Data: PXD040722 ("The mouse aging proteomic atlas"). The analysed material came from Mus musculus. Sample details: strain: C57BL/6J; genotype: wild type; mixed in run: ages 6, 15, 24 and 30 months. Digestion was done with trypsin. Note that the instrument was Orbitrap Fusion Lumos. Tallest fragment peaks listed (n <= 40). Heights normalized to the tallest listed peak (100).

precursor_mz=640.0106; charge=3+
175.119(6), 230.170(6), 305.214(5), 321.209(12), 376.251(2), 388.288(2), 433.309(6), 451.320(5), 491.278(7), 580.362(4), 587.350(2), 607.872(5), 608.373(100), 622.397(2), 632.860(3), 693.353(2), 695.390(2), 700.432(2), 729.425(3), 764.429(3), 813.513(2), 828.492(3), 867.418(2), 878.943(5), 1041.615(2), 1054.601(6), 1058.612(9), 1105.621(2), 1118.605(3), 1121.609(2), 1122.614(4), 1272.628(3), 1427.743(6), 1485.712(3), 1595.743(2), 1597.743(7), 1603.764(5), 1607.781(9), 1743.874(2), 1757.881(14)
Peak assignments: 451.320 y1 +K(+304.21); 580.362 y2 +E; 695.390 y3 +D; 1427.743 y9; 376.251 b1 +(+304.21)-A; 491.278 b2 +D; 693.353 b3 +W(+15.99); 867.418 b5 +SS; 433.309 y1-H2O; 1121.609 y7-NH3; 305.214 intact tag
Proposed peptides:
1) (+304.21)-ADW(+15.99)SSLSRDEK(+304.21) (0.40)